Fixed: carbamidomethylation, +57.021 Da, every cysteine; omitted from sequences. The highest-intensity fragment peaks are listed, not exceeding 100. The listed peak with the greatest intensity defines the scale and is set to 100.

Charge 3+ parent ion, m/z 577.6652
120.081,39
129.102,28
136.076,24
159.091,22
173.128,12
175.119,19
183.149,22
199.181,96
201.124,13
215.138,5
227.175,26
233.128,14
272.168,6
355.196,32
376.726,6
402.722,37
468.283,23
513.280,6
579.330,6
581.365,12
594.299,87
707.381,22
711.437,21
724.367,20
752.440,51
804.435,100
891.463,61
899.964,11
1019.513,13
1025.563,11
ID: IISLATIQSPLGSQFR
Confidence in the match: probable
PTMs: none
Explained intensity: 67%
Bond coverage: 6 of 15
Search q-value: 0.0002
Species: Pseudomonas putida
Measured neutral mass: 1729.974 Da
Residues whose order the peaks leave open: S3-Q8, G12-F15
Matched peaks:
- y(1), 175.119
- y(5), 594.299
- y(6), 707.381
- y(7), 804.435
- y(7)^2, 402.722
- y(8), 891.463
- b(2), 227.175
- b(6)-18, 581.365
- a(2), 199.181
- int IS-28, 173.128
- int IS, 201.124
- int TI, 215.138
- int SPLG, 355.196
- imm F, 120.081

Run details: Sampled organism(s): Pseudomonas putida KT2440. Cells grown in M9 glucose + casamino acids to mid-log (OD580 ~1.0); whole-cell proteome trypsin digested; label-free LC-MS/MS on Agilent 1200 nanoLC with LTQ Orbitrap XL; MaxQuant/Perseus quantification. Digestion was done with trypsin. The data come from LTQ Orbitrap XL.